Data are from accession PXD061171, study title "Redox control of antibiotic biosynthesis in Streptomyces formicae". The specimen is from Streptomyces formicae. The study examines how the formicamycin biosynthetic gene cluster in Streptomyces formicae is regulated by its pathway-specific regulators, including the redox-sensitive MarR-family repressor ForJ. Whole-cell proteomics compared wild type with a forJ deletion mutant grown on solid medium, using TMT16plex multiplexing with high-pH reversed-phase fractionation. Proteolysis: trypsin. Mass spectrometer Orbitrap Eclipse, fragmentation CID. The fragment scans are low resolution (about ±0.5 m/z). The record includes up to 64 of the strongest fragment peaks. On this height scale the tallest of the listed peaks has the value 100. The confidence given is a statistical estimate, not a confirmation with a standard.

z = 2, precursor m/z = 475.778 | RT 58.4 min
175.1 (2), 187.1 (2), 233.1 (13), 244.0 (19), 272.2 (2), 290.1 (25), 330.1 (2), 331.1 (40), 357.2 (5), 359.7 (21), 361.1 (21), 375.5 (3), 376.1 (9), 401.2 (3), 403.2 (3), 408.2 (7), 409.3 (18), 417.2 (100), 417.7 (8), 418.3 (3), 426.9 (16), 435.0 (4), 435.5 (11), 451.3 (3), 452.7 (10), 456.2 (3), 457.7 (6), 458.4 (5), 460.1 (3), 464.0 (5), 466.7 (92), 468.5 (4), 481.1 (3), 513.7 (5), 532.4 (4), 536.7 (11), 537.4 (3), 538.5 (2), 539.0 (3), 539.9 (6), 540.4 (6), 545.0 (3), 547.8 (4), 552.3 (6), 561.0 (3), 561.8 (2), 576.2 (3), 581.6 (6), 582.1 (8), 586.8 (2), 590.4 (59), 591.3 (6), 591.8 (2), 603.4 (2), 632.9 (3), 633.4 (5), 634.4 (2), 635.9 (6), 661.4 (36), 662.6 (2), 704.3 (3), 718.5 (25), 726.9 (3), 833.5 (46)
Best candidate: [TMTpro]-ATIAGDV
Posterior probability: 99%
Modified residues: a TMTpro tag on the N-terminus | Formula: C35[13C]7H72N8[15N]2O14 | Calculated monoisotopic mass: 949.5405 Da | Explained intensity: 45% | Source protein: DUF124 domain-containing protein (KY5_5525c, A0A291QGG3) | Neutral mass: 949.541 Da | Stretches of unproven order: T2-I3
Explained peaks:
y2 233.1
y3-H2O 272.2
y3 290.1
y4 361.1
b1 376.1
p-H2O^2+ 466.7
b3 590.4
b3 13C 591.3
a4 633.4
b4 661.4
b5 718.5
b6 833.5